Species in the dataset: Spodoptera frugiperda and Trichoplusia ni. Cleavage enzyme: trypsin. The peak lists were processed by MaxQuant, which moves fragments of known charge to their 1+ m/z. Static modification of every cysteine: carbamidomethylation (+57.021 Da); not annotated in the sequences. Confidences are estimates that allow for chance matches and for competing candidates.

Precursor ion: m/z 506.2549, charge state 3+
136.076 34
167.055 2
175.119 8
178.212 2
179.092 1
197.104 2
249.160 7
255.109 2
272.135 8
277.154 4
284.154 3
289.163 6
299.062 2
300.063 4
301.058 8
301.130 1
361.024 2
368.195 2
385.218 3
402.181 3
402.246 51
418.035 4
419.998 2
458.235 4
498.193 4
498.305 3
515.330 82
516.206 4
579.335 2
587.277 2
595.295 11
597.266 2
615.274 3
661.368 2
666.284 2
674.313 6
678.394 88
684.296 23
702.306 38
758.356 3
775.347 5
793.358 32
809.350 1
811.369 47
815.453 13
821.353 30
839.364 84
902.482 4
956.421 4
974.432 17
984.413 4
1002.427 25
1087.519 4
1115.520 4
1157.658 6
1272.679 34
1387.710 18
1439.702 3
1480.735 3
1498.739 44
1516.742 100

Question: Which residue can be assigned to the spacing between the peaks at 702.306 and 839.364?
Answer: It works out to 137.058, which fits histidine (H) (residue mass 137.059).

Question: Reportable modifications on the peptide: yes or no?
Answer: No, there is none to report.

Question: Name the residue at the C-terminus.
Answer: Arginine, i.e. R.

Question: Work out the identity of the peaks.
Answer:
ion	m/z
y(1)+	175.119
y(2)+	289.163
y(3)+	402.246
y(4)+	515.330
y(5)+	678.394
y(6)+	815.453
y(7)+	902.482
y(9)+	1157.658
y(9)++	579.335
y(10)+	1272.679
y(11)+	1387.710
b(4)+	516.206
b(5)+	615.274
b(6)+	702.306
b(7)+	839.364
b(8)+	1002.427
b(9)+	1115.520
y(2)-NH3+	272.135
y(3)-NH3+	385.218
y(4)-NH3+	498.305
y(5)-NH3+	661.368
b(4)-H2O+	498.193
b(5)-H2O+	597.266
b(6)-H2O+	684.296
b(7)-H2O+	821.353
b(8)-H2O+	984.413
a(5)+	587.277
a(6)+	674.313
a(7)+	811.369
a(8)+	974.432
a(9)+	1087.519
parent+	1516.742
internal-YI-CO	249.160
internal-YI	277.154
internal-HY	301.130
internal-DRVS	458.235
imm(Y)	136.076

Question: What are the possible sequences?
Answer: EDDRVSHYIINR
Chance of being right: 99%

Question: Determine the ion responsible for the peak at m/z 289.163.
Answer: The peak at m/z 289.163 belongs to y(2)+, i.e. the last 2 residues (NR), charge 1+.